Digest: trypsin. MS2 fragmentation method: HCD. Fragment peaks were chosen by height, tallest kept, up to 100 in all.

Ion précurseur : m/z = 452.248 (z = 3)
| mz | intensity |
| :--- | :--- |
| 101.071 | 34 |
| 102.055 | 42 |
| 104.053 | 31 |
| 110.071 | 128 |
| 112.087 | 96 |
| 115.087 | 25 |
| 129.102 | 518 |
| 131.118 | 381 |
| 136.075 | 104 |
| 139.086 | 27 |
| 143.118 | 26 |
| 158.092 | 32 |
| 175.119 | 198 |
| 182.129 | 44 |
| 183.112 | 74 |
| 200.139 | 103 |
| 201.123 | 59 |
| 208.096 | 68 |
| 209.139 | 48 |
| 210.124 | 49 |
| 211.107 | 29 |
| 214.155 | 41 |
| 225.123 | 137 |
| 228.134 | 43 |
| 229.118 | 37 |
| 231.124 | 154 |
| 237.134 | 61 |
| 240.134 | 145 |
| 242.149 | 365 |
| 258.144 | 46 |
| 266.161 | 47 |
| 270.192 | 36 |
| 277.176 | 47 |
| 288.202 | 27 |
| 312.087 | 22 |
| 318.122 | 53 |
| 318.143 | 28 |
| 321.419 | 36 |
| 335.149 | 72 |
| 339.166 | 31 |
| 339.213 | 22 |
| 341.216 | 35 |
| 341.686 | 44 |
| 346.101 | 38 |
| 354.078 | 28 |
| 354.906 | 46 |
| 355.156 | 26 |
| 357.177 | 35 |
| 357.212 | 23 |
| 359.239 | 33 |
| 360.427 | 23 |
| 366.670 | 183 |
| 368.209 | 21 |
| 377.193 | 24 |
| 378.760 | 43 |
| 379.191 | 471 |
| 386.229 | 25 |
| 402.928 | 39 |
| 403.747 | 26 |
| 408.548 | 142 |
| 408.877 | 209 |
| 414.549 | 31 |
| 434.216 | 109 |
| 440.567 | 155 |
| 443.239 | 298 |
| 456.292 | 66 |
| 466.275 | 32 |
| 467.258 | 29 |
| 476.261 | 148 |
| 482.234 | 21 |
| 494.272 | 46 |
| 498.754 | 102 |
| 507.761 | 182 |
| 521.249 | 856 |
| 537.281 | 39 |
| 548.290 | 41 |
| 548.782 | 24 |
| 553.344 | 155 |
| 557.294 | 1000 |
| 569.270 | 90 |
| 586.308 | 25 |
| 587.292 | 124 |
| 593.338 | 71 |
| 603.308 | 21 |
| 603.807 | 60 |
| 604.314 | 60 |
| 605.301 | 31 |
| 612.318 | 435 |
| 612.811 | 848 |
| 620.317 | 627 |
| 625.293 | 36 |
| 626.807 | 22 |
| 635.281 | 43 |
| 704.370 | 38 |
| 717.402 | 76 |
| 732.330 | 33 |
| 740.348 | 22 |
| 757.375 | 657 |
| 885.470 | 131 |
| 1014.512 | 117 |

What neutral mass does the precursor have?
The expression (m/z − 1.00728) × 3 evaluates to 1353.722 Da.

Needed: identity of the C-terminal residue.
Arginine, written R.

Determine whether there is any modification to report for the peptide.
Yes. The peptide carries the following: carbamidomethylation on C10.

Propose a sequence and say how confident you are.
IQVEKHVSVC(cam)R [almost certain]

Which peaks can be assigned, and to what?
immonium Q = 101.071, immonium E = 102.055, immonium H = 110.071, immonium R-17 = 112.087, y1-17 = 158.092, y1 = 175.119, internal-QV-28 = 200.139, internal-VE-28 = 201.123, internal-HV-28 = 209.139, internal-VE-18 = 211.107, a2 = 214.155, b2-17 = 225.123, internal-QV = 228.134, internal-VE = 229.118, internal-HV = 237.134, internal-EK-18 = 240.134, b2 = 242.149, internal-EK = 258.144, internal-KH = 266.161, y2-17 = 318.122, y2 = 335.149, internal-QVE-18 = 339.166, b3 = 341.216, internal-QVE = 357.177, internal-VEK = 357.212, b6^2+ = 368.209, y6^2+ = 379.191, y10^3+ = 414.549, y3 = 434.216, y7^2+ = 443.239, internal-VEKH = 494.272, y8-18^2+ = 498.754, y8^2+ = 507.761, y4 = 521.249, y9-18^2+ = 548.290, y9-17^2+ = 548.782, y9^2+ = 557.294, y10-18^2+ = 612.318, y10-17^2+ = 612.811, y5 = 620.317, b6-18 = 717.402, y6-17 = 740.348, y6 = 757.375, y7 = 885.470, y8 = 1014.512